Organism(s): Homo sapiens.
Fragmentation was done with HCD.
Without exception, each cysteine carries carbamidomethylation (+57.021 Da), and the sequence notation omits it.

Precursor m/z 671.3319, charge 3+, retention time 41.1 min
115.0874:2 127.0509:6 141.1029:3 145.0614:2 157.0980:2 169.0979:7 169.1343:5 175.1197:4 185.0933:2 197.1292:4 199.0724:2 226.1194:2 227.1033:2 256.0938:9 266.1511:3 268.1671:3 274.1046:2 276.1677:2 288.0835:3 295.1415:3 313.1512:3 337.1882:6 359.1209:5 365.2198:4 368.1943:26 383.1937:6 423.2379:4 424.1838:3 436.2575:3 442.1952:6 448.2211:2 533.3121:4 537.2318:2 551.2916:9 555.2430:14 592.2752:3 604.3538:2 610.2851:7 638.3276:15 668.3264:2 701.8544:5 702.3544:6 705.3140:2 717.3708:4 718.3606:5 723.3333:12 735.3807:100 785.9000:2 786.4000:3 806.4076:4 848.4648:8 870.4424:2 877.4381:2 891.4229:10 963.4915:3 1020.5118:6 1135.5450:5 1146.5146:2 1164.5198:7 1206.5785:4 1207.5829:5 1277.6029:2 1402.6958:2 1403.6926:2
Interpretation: GSEPAPAPVADGDIPSQFTR
Match probability: 0.99
PTMs: none | Formula: C87H134N24O31 | Matched intensity: 90% | Bonds covered: 15 of 19 | Observed mass: 2010.974 Da
Fragment assignments:
127.0509 b2-H2O
141.1029 internal-PA-CO
145.0614 b2
157.0980 internal-PS-CO
169.0979 internal-PA
169.1343 internal-PV-CO
175.1197 y1
185.0933 internal-PS
197.1292 internal-PV
227.1033 internal-EP
256.0938 b3-H2O
266.1511 internal-PAP
268.1671 internal-APV
274.1046 b3
276.1677 y2
288.0835 internal-DGD
295.1415 internal-PSQ-H2O
313.1512 internal-PSQ
337.1882 internal-PAPA
359.1209 internal-ADGD
365.2198 internal-PAPV
368.1943 y6(2+)
383.1937 internal-PVAD
423.2379 y3
424.1838 b5-H2O
436.2575 internal-PAPVA
442.1952 b5
533.3121 internal-PAPAPV
551.2916 y4
555.2430 internal-PVADGD
592.2752 b7-H2O
610.2851 b7
638.3276 y5
701.8544 y13(2+)
702.3544 y13(2+) iso1
717.3708 y6-H2O
718.3606 y6-NH3
735.3807 y6
785.9000 y15(2+)
786.4000 y15(2+) iso1
806.4076 b9
848.4648 y7
877.4381 b10
963.4915 y8
1020.5118 y9
1135.5450 y10
1146.5146 b13-H2O
1164.5198 b13
1206.5785 y11
1207.5829 y11 iso1
1277.6029 b14
1402.6958 y13
1403.6926 y13 iso1